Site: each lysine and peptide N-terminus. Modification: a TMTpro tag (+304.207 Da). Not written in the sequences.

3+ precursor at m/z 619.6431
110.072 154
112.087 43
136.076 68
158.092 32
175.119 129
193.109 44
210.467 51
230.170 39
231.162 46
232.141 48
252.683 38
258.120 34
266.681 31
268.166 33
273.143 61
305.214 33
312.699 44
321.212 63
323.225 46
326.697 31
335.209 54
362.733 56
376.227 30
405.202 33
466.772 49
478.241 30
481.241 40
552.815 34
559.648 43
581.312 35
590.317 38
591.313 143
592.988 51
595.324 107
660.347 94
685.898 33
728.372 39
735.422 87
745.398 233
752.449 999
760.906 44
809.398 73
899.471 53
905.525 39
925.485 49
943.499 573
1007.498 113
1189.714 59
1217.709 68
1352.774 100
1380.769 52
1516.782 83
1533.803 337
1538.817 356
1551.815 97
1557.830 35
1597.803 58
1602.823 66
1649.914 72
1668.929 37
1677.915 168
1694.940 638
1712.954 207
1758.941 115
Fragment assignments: 175.12 is y1 | 232.14 is y2 | 809.40 is y7 | 405.20 is y7^2 | 1007.50 is y9 | 231.16 is b1^2 | 266.68 is b2^2 | 335.21 is b3^2 | 158.09 is y1-NH3 | 478.24 is y4-CH4SO | 745.40 is y7-CH4SO | 943.50 is y9-CH4SO | 326.70 is b3-NH3^2 | 752.45 is b4-H3PO4 | 552.82 is b8-H3PO4^2 | 1217.71 is b9-H3PO4 | 1380.77 is b10-H3PO4 | 268.17 is internal PGI | 110.07 is immonium H | 112.09 is immonium R-NH3 | 136.08 is immonium Y | 305.21 is whole tag
Top hit: RAHT[Phospho]PTPGIYM[Oxidation]GR [0.98]
Modifications: phosphorylation on T4 and oxidation on M11
Molecular formula: C71[13C]7H127N22[15N]2O24PS
Bonds covered: 7 of 12
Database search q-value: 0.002
Protein match: Transformer-2 protein homolog alpha (TRA2A, Q13595)
Location: 199-211
Neutral mass: 1855.907 Da
Residues the ladder does not order: P5-T6, P7-M11

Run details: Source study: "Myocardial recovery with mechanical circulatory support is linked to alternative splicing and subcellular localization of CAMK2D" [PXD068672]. The sample under study is from Homo sapiens. The study looks for molecular signatures of myocardial recovery after left ventricular assist device (LVAD) support in heart failure. Paired pre- and post-LVAD left ventricular samples from responders and non-responders, plus non-failing control hearts, were profiled by TMTpro quantitative proteomics and phosphoproteomics. The sample: material: left ventricular myocardium. The protease here was trypsin. Analysis was carried out on Q Exactive HF-X. These are deconvoluted peaks, so an ion of higher charge, the precursor included, can appear at its 1+ m/z.